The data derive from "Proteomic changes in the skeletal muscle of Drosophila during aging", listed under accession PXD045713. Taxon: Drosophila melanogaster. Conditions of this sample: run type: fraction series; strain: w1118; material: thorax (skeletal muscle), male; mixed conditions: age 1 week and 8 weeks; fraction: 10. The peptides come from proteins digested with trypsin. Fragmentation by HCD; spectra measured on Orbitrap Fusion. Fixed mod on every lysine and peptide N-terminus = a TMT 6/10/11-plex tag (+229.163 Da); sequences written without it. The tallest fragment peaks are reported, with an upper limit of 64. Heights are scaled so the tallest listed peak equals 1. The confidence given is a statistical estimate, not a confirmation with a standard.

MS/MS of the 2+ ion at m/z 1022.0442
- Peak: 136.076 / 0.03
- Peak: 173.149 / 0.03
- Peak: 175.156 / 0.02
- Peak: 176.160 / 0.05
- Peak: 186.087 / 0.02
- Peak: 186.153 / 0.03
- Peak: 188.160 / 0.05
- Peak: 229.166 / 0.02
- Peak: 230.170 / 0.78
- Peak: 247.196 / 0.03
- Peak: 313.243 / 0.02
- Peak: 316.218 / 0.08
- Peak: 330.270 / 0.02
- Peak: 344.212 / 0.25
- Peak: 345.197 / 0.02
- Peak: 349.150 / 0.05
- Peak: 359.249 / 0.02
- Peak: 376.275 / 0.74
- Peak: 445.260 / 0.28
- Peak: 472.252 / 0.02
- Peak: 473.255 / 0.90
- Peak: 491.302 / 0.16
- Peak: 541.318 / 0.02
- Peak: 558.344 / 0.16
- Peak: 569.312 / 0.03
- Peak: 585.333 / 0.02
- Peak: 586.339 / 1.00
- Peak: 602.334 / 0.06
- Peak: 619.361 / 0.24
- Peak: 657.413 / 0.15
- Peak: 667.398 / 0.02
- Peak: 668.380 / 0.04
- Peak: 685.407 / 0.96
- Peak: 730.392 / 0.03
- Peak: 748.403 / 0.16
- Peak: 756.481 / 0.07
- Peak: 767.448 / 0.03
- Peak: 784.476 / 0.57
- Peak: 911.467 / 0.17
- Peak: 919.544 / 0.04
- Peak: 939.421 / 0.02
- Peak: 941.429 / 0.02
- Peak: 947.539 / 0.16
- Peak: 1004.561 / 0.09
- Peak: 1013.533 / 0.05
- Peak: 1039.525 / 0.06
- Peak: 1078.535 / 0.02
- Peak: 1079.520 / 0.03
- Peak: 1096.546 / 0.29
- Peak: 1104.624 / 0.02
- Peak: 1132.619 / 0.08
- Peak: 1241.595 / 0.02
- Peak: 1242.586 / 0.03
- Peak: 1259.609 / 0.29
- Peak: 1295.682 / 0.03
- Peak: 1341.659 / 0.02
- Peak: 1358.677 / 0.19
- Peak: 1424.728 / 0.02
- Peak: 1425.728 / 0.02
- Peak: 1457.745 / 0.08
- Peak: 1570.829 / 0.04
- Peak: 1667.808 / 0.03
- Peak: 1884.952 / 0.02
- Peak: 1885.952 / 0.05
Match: NELVVYGQYEQDK, high, 99%
Mods: only the fixed ones; Intensity explained: 95%; Bonds covered: 12 of 12; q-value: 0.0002; Neutral mass: 2042.074 Da; Stretches of unproven order: none
Peak annotations:
y1	376.275
y2	491.302
y3	619.361
y4	748.403
y5	911.467
y6	1039.525
y7	1096.546
y8	1259.609
y9	1358.677
y10	1457.745
y11	1570.829
b1	344.212
b2	473.255
b3	586.339
b4	685.407
b5	784.476
b6	947.539
b7	1004.561
b8	1132.619
b9	1295.682
b10	1424.728
b12	1667.808
y1-NH3	359.249
y3-NH3	602.334
y4-H2O	730.392
y7-H2O	1078.535
y7-NH3	1079.520
y8-H2O	1241.595
y8-NH3	1242.586
y9-NH3	1341.659
b3-NH3	569.312
b4-H2O	667.398
b4-NH3	668.380
b5-NH3	767.448
a1	316.218
a2	445.260
a3	558.344
a4	657.413
a5	756.481
a6	919.544
a8	1104.624
precursor-NH3++	1013.533
int. GQ	186.087
int. YGQ	349.150
Imm-Y	136.076
cleaved tag	230.170
b10 13C	1425.728